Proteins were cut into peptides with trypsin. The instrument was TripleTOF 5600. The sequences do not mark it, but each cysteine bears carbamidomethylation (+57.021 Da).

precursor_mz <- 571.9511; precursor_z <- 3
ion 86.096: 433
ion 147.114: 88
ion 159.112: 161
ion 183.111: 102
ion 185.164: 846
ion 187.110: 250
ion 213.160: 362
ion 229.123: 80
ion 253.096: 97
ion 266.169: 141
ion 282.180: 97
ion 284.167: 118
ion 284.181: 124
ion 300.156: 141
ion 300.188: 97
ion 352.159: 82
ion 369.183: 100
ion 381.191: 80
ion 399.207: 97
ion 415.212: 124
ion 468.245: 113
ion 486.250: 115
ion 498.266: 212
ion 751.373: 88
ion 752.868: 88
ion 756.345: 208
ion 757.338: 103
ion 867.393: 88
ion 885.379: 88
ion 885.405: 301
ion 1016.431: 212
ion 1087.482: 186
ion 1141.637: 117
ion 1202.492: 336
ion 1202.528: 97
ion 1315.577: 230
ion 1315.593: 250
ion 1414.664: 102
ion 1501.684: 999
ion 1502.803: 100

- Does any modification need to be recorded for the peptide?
  No, none.

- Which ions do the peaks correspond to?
  y1 +K	147.114
y2 +H	284.167
y4 +VD	498.266
y6 +EE	756.345
y7 +E	885.405
y8 +M	1016.431
y9 +A	1087.482
y10 +D	1202.492
y11 +I	1315.577
y12 +V	1414.664
y13 +S	1501.684
b2 +VI	213.160
b3 +S	300.188
y3-H2O	381.191
y7-H2O	867.393
b3-H2O	282.180
a2	185.164
int. IDA	300.156
int. VDH	352.159
imm L/I	86.096

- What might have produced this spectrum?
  {"VISVIDAMEEEVDHK": "99%"}

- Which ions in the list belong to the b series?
  b2 and b3.

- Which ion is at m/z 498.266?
  The peak at m/z 498.266 comes from y4, that is, the last 4 residues (VDHK), charge 1+.

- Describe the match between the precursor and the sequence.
  Since the calculated m/z is 571.9503, the error works out to +1.4 ppm.